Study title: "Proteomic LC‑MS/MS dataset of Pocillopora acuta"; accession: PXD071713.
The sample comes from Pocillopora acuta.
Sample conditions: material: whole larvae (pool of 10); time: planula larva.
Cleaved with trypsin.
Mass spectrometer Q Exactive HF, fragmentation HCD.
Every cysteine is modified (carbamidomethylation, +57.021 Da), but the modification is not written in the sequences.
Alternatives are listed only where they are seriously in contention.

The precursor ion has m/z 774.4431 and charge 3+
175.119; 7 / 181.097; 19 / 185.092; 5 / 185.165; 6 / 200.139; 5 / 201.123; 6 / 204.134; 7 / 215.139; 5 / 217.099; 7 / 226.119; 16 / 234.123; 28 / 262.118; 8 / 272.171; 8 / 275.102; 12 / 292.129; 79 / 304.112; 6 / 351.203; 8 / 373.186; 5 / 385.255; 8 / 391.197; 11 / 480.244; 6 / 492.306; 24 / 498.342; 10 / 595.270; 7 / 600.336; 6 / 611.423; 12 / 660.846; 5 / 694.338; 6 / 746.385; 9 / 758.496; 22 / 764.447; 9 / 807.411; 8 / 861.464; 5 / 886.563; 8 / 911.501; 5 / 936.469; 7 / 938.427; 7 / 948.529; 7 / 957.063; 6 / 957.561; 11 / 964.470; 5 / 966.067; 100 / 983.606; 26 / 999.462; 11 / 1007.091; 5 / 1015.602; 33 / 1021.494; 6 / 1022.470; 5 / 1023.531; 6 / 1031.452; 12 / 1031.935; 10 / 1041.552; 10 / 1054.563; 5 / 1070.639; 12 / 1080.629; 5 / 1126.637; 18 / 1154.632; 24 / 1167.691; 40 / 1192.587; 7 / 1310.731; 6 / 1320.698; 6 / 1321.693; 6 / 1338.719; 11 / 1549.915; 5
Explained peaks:
175.12  y1 +R
272.17  y2 +P
385.26  y3 +L
498.34  y4 +I
611.42  y5 +L
758.50  y6 +F
886.56  y7 +Q
983.61  y8 +P
492.31  y8++
1070.64  y9 +S
1167.69  y10 +P
1549.92  y14
966.07  y17++ +PQR
1015.60  y18++ +V
292.13  b2 +YQ
391.20  b3 +V
1041.55  b9
1154.63  b10 +L
1338.72  b12 +PS
957.06  y17-H2O++
957.56  y17-NH3++
1007.09  y18-NH3++
275.10  b2-NH3
373.19  b3-H2O
1023.53  b9-H2O
1320.70  b12-H2O
1321.69  b12-NH3
1126.64  a10
1310.73  a12
185.09  internal PS
215.14  internal TL
226.12  internal PQ
Shortlist:
1. YQVPQRPATLPSPQFLILPR (99%)
Mods: none; Elemental formula: C109H173N29O27; Mass error: +0.8 ppm; Cleavages seen: 14 of 19; Measured neutral mass: 2320.307 Da; Order not fixed by the main ion series: Y1-Q2, P4-R6, P7-T9